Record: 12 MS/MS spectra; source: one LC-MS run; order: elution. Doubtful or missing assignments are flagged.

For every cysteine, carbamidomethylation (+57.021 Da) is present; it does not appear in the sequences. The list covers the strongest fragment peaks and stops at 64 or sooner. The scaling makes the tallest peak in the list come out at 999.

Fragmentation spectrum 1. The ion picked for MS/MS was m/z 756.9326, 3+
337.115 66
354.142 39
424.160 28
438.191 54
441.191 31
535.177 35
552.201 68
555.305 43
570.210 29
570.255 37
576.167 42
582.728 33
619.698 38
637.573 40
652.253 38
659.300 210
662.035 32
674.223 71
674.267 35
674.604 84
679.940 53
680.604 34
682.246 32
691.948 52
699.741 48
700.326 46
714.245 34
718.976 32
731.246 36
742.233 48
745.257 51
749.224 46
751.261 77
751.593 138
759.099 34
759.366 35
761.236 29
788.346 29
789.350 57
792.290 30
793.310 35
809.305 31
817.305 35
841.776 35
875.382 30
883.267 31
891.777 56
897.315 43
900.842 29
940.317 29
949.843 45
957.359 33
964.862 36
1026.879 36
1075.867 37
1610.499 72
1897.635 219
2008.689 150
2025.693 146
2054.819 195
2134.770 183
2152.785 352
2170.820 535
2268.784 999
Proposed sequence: ENQSEGKGS(+79.97)DS(+79.97)DSEGDNPEK (0.80) or another sequence or form (0.20)
Labelled peaks:
354.142,b3-H2O
438.191,y8²⁺
570.210,b5-H2O
659.300,y6
699.741,y13-H3PO4²⁺
751.261,parent-NH3³⁺
751.593,parent-NH3³⁺+i
788.346,y7
792.290,y15-H3PO4²⁺
875.382,y8
883.267,b16-NH3²⁺
891.777,b16²⁺
940.317,y17-H2O²⁺
1610.499,b14
1897.635,y17
2008.689,y18-NH3
2025.693,y18
2268.784,parent

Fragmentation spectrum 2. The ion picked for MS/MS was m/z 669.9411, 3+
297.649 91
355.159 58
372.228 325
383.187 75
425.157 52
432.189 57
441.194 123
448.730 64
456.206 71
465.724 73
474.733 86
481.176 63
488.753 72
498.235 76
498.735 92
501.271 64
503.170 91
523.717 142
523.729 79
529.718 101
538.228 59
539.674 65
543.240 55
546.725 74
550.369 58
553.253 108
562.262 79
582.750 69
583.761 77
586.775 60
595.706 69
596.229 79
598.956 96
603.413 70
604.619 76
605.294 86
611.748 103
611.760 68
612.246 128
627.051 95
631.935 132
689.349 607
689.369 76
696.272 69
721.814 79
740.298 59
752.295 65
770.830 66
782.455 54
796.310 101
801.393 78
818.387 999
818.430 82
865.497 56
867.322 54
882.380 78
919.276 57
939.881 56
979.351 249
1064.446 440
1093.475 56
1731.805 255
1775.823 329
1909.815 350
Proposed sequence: S(+79.97)RPTSEGS(+79.97)DIESTEPQK (0.30) or SRPTS(+79.97)EGS(+79.97)DIESTEPQK (0.30) or SRPT(+79.97)SEGS(+79.97)DIESTEPQK (0.15) or S(+79.97)RPTS(+79.97)EGSDIESTEPQK (0.05) or another sequence or form (0.20)
Source protein: La-related protein 7 (LARP7, Q4G0J3) | Species: Homo sapiens
Labelled peaks for the leading candidate:
355.159,internal-EPQ
372.228,y3
501.271,y4
546.725,b10-H3PO4²⁺
586.775,y11-H3PO4²⁺
595.706,b10²⁺
689.349,y6
818.387,y7
867.322,b15²⁺
979.351,b9-H3PO4

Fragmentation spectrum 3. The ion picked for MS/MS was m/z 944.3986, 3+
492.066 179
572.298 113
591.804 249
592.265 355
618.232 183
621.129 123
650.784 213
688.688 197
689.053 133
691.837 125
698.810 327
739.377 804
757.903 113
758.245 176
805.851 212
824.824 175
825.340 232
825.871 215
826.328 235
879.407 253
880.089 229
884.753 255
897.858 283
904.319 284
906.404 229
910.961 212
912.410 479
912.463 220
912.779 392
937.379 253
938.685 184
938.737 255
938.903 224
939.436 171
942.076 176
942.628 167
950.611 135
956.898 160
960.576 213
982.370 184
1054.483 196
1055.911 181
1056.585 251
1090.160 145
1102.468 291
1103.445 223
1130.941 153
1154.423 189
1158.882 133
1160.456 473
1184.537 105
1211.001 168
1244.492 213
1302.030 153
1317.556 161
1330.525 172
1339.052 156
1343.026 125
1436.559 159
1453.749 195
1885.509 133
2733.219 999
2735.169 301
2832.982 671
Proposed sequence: RREEGPPPPS(+79.97)PDGASS(+79.97)DAEPEPPSGR (0.85) or RREEGPPPPS(+79.97)PDGAS(+79.97)SDAEPEPPSGR (0.05)
PTMs: phosphorylation on S10 and phosphorylation on S16 | Calculated monoisotopic mass: 2830.1597 Da | Cleavages seen: 8 of 25 | Source protein: Structural maintenance of chromosomes protein 4 (SMC4, Q9NTJ3) | Species: Homo sapiens | Order not shown by the fragments: R1-E4, G5-S10, P11-D12, G13-S15, P20-R26
Labelled peaks for the leading candidate:
591.804,b11-H3PO4²⁺
592.265,b10²⁺
739.377,y7
805.851,b15²⁺
824.824,y16²⁺
938.737,parent-NH3³⁺
939.436,y9
982.370,b18²⁺
1054.483,y10
1130.941,y22²⁺
1211.001,y24-H3PO4²⁺
1436.559,y14

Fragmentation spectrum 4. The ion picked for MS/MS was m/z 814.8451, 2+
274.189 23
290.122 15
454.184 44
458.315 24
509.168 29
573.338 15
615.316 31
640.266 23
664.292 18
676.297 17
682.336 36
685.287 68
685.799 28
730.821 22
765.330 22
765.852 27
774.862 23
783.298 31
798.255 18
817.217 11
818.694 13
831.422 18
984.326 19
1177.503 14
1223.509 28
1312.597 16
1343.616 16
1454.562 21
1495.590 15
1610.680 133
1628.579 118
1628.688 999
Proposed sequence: VCGHTY(+79.97)EEDAIVR (0.85) or another sequence or form (0.15)
PTMs: phosphorylation on Y6 | Calculated monoisotopic mass: 1627.6702 Da | Cleavages seen: 7 of 12 | Source protein: E3 SUMO-protein ligase NSE2 (NSMCE2, Q96MF7) | Species: Homo sapiens | Order not shown by the fragments: V1-C2, G3-H4, T5-Y6, A10-I11
Labelled peaks:
274.189,y2
454.184,b4
458.315,y4
573.338,y5
676.297,y11-H2O²⁺
685.287,y11²⁺
765.852,parent-H3PO4²⁺
798.255,b6
831.422,y7
1454.562,b12

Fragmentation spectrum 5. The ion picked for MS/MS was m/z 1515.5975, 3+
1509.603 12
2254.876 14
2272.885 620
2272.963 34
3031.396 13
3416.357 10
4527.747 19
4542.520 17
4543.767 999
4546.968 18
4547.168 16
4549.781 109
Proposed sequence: no peptide assigned

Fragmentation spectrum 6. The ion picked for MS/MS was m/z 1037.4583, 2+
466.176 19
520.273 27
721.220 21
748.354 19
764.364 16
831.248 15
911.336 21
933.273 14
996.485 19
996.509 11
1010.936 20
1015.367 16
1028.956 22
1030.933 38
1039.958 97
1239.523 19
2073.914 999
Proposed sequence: SLDVEHTTLY(+79.97)SNNSTANK (0.45) or S(+79.97)LDVEHTTLYSNNSTANK (0.05) or another sequence or form (0.50)
Labelled peaks for the leading candidate:
520.273,y5
748.354,y7
764.364,b7-H2O
996.509,b9
1028.956,parent-NH3²⁺
1239.523,b10
2073.914,parent

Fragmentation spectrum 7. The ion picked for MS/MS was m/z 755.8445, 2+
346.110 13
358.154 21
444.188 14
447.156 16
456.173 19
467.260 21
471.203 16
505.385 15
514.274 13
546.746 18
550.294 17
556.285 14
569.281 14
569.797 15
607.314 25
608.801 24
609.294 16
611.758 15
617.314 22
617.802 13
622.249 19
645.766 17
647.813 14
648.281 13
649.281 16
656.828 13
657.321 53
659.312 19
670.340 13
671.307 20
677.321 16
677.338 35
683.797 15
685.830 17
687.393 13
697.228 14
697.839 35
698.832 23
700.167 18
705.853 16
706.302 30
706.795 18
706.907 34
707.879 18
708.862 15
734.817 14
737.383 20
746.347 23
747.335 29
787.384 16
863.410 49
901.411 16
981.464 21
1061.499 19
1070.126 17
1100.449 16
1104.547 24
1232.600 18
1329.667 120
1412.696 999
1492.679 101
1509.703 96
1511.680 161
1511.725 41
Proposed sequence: T(+79.97)PQQLWYTHEK (0.90)
PTMs: phosphorylation on T1 | Calculated monoisotopic mass: 1509.6653 Da | Cleavages seen: 5 of 10 | Source protein: Nucleolar transcription factor 1 (UBTF, P17480) | Species: Homo sapiens | Order not shown by the fragments: Q4-L5, Y7-K11
Labelled peaks:
550.294,b5-H3PO4
569.281,b9-H3PO4²⁺
648.281,b5
656.828,y10-NH3²⁺
659.312,y5-H2O
677.321,y5
747.335,parent-NH3²⁺
863.410,y6
1104.547,y8
1232.600,y9
1329.667,y10

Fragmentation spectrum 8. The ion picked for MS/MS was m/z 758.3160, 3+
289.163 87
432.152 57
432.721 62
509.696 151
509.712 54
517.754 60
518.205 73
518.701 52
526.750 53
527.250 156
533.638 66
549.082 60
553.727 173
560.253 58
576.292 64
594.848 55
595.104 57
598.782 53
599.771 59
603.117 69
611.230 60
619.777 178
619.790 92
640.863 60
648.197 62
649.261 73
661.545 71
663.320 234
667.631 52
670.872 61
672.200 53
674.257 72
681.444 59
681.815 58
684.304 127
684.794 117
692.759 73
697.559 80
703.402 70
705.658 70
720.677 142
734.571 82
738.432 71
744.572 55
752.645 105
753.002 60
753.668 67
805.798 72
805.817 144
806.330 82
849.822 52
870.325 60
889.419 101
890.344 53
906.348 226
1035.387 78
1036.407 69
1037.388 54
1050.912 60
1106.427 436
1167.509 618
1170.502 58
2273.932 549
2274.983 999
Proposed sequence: GHLHDLSEYDAEY(+79.97)STWNR (0.99)
PTMs: phosphorylation on Y13 | Calculated monoisotopic mass: 2271.9222 Da | Cleavages seen: 9 of 17 | Source protein: Splicing factor, suppressor of white-apricot homolog (SFSWAP, Q12872) | Species: Homo sapiens | Order not shown by the fragments: G1-D5, L6-E8, T15-W16, N17-R18
Labelled peaks:
289.163,y2
509.696,y7-NH3²⁺
518.205,y7²⁺
526.750,b9²⁺
553.727,y8²⁺
560.253,b5
576.292,y4
611.230,y9²⁺
619.777,b11²⁺
663.320,y5
684.304,b12²⁺
692.759,y10²⁺
752.645,parent-NH3³⁺
805.817,b13²⁺
889.419,b8
906.348,y6
1035.387,y7
1106.427,y8
1167.509,b10

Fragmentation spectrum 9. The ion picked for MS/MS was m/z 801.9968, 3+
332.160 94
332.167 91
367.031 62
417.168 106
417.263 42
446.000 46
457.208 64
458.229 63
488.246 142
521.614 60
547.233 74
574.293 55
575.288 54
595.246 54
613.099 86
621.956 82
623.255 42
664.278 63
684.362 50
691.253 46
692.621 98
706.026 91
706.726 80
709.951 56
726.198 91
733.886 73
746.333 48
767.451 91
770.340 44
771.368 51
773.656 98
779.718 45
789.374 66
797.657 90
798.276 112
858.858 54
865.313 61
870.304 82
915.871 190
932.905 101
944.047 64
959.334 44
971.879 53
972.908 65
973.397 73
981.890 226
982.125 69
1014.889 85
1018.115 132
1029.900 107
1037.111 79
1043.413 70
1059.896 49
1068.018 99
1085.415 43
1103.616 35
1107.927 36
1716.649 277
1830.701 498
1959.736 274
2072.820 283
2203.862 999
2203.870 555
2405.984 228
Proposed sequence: SLMLENTECHSIY(+79.97)EESPER (0.95)
PTMs: phosphorylation on Y13 | Calculated monoisotopic mass: 2402.9760 Da | Cleavages seen: 9 of 18 | Source protein: WD repeat-containing protein 47 (WDR47, O94967) | Species: Homo sapiens | Order not shown by the fragments: S1-L2, E8-H10, S11-Y13, S16-R19
Labelled peaks:
332.167,b3
488.246,y4
574.293,b5
595.246,y9²⁺
746.333,y6
771.368,b7-H2O
789.374,b7
915.871,y14²⁺
971.879,y15-NH3²⁺
1085.415,y8-NH3
1716.649,y13
1830.701,y14
1959.736,y15
2072.820,y16
2203.870,y17

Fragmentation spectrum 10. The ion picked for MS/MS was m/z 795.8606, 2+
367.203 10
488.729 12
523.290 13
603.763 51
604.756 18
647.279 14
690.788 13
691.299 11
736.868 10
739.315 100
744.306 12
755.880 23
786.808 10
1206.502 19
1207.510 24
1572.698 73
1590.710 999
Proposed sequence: LPSSPVY(+79.97)EDAASFK (0.85) or another sequence or form (0.15)
PTMs: phosphorylation on Y7 | Calculated monoisotopic mass: 1589.7015 Da | Cleavages seen: 5 of 13 | Source protein: Src substrate cortactin (CTTN, Q14247) | Species: Homo sapiens | Order not shown by the fragments: P5-D9, A10-K14
Labelled peaks:
367.203,b4-H2O
523.290,y5
603.763,y10²⁺
647.279,y11²⁺
690.788,y12²⁺
739.315,y13²⁺
1206.502,y10
1207.510,y10+i
1590.710,parent

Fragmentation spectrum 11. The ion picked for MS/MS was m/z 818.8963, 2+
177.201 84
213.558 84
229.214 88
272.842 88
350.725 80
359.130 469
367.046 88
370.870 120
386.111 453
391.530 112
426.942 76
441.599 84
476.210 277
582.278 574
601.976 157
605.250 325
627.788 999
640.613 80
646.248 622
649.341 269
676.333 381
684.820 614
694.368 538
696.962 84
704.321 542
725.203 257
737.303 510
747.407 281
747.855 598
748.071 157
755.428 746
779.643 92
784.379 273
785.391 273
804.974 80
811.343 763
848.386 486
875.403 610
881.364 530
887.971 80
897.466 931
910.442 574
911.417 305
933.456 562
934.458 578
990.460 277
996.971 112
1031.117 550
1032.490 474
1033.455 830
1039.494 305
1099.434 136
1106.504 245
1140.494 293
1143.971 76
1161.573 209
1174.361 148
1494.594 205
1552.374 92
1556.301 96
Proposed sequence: AAFGEEVDAVDTGISR (0.90)
PTMs: none | Calculated monoisotopic mass: 1635.7740 Da | Cleavages seen: 5 of 15 | Source protein: DNA fragmentation factor subunit alpha (DFFA, O00273) | Species: Homo sapiens | Order not shown by the fragments: F3-E5, D8-A9, V10-R16
Labelled peaks:
476.210,b5
605.250,b6
704.321,b7
747.407,y7
747.855,y14²⁺
933.456,y9
934.458,y9+i
1161.573,y11

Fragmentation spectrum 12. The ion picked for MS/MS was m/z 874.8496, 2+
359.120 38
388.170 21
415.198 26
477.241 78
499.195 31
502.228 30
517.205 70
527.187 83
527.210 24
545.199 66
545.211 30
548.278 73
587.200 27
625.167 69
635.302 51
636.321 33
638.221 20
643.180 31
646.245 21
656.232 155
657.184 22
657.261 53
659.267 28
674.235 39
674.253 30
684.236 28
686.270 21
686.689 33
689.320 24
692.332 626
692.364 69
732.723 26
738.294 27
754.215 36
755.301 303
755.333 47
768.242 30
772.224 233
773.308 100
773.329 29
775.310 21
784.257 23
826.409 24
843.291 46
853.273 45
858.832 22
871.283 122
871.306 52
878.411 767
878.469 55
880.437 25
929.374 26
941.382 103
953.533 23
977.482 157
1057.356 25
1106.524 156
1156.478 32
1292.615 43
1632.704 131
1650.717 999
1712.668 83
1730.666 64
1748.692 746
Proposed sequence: SS(+79.97)DSWEVWGSASTNR (0.35) or SSDS(+79.97)WEVWGSASTNR (0.35) or S(+79.97)SDSWEVWGSASTNR (0.25)
Source protein: ADP-ribosylation factor GTPase-activating protein 1 (ARFGAP1, Q8N6T3) | Species: Homo sapiens
Labelled peaks for the leading candidate:
359.120,b4-H3PO4
415.198,internal-WEV
477.241,y4
502.228,internal-SWEV
545.199,b5-H3PO4
548.278,y5
625.167,b5-H2O
635.302,y6
643.180,b5
674.235,b6-H3PO4
692.332,y7
754.215,b6-H2O
772.224,b6
773.308,b7-H3PO4
843.291,a7
853.273,b7-H2O
871.283,b7
878.411,y8
977.482,y9
1057.356,b8
1106.524,y10
1292.615,y11
1748.692,parent

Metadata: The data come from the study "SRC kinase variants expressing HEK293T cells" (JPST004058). Taxon: Homo sapiens. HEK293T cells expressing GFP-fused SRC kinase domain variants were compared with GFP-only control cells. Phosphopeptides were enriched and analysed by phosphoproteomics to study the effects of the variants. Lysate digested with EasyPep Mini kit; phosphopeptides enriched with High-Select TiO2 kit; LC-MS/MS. Conditions of this sample: strain: HEK293T; material: cell lysate; extract: TiO2 phosphopeptide enrichment. Digestion of the proteins employed trypsin.